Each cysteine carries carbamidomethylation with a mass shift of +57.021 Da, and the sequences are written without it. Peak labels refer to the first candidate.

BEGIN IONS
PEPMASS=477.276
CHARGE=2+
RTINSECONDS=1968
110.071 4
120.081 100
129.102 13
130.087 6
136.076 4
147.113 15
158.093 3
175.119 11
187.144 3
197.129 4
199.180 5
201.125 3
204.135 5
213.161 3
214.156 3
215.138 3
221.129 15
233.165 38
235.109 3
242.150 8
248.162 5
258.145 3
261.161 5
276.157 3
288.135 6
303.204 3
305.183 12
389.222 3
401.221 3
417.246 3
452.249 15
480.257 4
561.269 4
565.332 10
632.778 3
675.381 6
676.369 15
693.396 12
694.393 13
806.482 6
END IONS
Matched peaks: y1 at 147.113, y2 at 248.162, y3 at 305.183, y4 at 452.249, y5 at 565.332, y6 at 693.396, y7 at 806.482, b2 at 261.161, b3 at 389.222, y1-H2O at 129.102, y1-NH3 at 130.087, y6-H2O at 675.381, y6-NH3 at 676.369, a2 at 233.165, internal LQ-CO at 214.156, internal LQ at 242.150, immonium F at 120.081
Putative IDs:
1. FLQLFGTK (confidence 0.99)
Modifications: none
Formula: C47H72N10O11
Protein match: E3 ubiquitin-protein ligase TRIM47 (TRIM47, Q96LD4)
Residues: 440-447
Species: Homo sapiens
Stretches of unproven order: none

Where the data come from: organism=Homo sapiens. Experimental condition: strain: U2OS; material: cells; genotype: TMEM55B wild type-GFP expression (adenovirus); treatment: sodium arsenite; dose: 300 µM; time: 2 h; extract: GFP pull-down, gel band, chymotrypsin digest. For these measurements the instrument was Orbitrap Fusion Lumos and fragmentation was done by HCD.